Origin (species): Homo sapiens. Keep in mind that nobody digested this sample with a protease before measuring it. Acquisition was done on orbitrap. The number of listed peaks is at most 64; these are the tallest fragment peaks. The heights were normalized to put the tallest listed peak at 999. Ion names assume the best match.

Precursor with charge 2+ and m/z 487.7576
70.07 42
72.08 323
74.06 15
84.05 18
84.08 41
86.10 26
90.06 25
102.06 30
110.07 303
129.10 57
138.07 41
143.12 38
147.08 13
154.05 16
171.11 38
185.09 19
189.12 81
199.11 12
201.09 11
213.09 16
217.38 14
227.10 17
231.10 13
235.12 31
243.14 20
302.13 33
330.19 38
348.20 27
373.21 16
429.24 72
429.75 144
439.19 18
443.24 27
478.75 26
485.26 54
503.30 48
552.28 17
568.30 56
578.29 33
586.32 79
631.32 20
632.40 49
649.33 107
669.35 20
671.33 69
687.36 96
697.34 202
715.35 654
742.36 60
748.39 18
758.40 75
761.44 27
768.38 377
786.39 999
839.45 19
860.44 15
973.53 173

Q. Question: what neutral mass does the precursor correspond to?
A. It comes to 973.501 Da, via (m/z − 1.00728) × 2.

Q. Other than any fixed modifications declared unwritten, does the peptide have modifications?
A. No, nothing to report.

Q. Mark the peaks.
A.
ion	m/z
immonium P	70.07
immonium V	72.08
immonium T	74.06
immonium E-H2O	84.05
immonium L/I	86.10
y1	90.06
immonium E	102.06
immonium H	110.07
y2-H2O	171.11
y2	189.12
EA internal	201.09
TE-H2O internal	213.09
TE internal	231.10
b2	235.12
b4²⁺	243.14
TEA internal	302.13
b3-H2O	330.19
b3	348.20
HTEA internal	439.19
b8²⁺	443.24
precursor-H2O²⁺	478.75
b4	485.26
b5-H2O	568.30
PIHTE internal	578.29
b5	586.32
PIHTEA internal	649.33
a6	687.36
b6-H2O	697.34
b6	715.35
a7	758.40
b7-H2O	768.38
b7	786.39

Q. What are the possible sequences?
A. HPIHTEAVA
Confidence: near certain

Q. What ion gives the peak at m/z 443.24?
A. What appears at m/z 443.24 is b8²⁺, namely the first 8 residues (HPIHTEAV), charge 2+.

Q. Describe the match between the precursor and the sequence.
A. The m/z should be 487.7563 in theory, so the error is +2.6 ppm.